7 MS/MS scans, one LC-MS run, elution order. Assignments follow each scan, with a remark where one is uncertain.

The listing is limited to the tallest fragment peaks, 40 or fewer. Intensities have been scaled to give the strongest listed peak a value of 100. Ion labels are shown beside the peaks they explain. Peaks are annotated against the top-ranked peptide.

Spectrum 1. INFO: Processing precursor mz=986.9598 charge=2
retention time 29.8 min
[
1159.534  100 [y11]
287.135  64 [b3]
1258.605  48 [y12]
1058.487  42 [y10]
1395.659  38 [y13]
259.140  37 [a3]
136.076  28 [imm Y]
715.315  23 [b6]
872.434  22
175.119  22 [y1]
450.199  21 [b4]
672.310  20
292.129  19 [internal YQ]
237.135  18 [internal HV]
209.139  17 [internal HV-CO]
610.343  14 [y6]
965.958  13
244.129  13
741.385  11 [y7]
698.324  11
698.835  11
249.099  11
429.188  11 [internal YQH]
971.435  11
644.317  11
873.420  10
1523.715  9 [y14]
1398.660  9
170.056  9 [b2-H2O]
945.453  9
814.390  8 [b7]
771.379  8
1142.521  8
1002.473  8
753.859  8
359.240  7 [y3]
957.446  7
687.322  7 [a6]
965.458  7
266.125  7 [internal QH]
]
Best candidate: [+43.0058]-SGVYQHVTGEMMGGHAIR (almost certain, 99%)
Elemental formula: C82H129N27O26S2; Precursor mass error: +0.4 ppm; Cleavages seen: 10 of 17

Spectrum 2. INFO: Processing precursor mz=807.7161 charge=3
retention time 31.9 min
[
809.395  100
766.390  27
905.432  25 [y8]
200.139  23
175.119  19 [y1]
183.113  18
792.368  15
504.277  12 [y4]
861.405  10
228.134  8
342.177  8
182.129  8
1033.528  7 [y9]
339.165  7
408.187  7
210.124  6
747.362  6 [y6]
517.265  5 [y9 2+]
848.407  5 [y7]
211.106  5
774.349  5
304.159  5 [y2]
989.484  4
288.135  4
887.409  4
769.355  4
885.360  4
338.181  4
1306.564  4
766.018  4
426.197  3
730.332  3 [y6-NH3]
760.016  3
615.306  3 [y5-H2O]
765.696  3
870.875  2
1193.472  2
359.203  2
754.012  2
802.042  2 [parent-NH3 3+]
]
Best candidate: [+43.0058]-Q[+0.9840]VQSLTC[+57.0215]EVDALKGTNESLER (less likely, 30%) or [+43.0058]-QVQSLTC[+57.0215]EVDALKGTNESLER as its M+1 isotope (less likely, 30%) or [+43.0058]-QVQ[+0.9840]SLTC[+57.0215]EVDALKGTNESLER (less likely, 30%)

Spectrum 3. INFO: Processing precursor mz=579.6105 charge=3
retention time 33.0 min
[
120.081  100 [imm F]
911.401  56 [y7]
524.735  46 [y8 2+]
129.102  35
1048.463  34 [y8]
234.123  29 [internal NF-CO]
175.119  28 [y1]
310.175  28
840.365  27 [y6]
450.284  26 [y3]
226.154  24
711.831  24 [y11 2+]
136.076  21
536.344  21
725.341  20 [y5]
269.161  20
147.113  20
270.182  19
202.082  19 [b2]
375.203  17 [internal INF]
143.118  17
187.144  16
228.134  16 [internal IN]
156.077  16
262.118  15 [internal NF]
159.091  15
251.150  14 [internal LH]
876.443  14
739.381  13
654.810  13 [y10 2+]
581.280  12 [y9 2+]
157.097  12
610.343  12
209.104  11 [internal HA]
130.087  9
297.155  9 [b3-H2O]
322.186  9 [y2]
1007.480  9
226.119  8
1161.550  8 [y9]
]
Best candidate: [+43.0058]-GTINFLHADC[+57.0215]DKFR (almost certain, 99%)
Elemental formula: C75H113N23O23S; Precursor mass error: -0.2 ppm; Cleavages seen: 11 of 13

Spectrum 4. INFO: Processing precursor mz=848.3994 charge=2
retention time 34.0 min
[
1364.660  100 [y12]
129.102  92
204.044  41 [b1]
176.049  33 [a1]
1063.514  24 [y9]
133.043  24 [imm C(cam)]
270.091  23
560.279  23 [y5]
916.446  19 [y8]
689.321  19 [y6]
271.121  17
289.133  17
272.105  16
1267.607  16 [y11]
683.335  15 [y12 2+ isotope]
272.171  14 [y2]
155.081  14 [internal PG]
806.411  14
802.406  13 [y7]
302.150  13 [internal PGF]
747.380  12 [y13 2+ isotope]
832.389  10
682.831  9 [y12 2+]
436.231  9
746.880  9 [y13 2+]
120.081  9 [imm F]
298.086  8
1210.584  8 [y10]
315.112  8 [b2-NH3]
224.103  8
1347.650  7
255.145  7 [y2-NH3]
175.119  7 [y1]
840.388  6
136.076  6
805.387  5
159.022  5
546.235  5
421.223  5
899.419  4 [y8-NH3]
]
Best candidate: [+43.0058]-C[+57.0215]KPGFFNLESSNPR (almost certain, 99%)
Elemental formula: C73H110N22O23S; Precursor mass error: +0.4 ppm; Cleavages seen: 11 of 13

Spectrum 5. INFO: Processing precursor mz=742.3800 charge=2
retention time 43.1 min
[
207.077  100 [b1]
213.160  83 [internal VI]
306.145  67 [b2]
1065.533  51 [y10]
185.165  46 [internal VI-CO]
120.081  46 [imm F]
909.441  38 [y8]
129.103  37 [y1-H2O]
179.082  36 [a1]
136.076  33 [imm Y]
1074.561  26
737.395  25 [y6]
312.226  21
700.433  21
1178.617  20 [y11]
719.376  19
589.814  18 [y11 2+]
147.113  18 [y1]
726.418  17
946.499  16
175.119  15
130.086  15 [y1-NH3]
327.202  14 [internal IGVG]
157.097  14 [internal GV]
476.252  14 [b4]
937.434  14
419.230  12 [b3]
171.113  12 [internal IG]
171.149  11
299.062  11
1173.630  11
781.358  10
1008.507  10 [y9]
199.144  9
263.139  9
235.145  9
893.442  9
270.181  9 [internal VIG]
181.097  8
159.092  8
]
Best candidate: [+43.0058]-YVIGVGDAFRSEK (almost certain, 99%)
Elemental formula: C66H102N18O21; Precursor mass error: -0.8 ppm; Cleavages seen: 7 of 12

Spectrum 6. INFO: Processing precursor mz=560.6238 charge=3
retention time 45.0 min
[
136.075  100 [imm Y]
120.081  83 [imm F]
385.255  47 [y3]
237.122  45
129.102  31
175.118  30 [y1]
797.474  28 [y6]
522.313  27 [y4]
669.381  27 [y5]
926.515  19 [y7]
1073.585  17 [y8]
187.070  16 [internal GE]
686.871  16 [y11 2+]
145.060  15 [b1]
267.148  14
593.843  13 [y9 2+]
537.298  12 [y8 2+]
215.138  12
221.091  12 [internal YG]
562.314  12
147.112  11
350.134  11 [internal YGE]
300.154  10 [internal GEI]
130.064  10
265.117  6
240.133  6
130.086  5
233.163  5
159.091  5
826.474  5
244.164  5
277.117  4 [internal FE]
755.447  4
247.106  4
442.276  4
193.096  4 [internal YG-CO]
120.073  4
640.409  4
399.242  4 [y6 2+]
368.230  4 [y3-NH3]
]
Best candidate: [+43.0058]-TYGEIFEKFHPIR (almost certain, 99%)
Elemental formula: C79H114N20O21; Precursor mass error: +1.7 ppm; Cleavages seen: 10 of 12

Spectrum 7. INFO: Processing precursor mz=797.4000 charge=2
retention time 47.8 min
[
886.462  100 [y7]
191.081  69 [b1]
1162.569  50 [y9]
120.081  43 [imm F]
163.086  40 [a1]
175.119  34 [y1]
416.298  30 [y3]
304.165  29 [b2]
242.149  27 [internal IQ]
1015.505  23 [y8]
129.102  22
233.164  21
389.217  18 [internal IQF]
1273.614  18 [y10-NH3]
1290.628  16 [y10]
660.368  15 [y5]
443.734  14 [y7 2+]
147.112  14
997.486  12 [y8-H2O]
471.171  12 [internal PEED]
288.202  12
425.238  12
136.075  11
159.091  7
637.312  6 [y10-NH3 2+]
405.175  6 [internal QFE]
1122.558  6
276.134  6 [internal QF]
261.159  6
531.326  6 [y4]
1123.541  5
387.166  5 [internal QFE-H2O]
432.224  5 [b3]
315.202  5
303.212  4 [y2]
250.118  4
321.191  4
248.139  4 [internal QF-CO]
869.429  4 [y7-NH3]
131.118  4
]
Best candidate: [+43.0058]-FIQFEPEEDIKR (almost certain, 99%)
Elemental formula: C72H108N18O23; Precursor mass error: +1.2 ppm; Cleavages seen: 10 of 11

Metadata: The sample comes from Homo sapiens. The sample: material: lung tissue; clinical group: lung squamous cell carcinoma tumor; method: label-free LC-MS/MS, Q Exactive, basic reversed-phase fractionation; fraction: bRPLC fraction 10. The digest was prepared with trypsin. MS2 fragmentation method: HCD.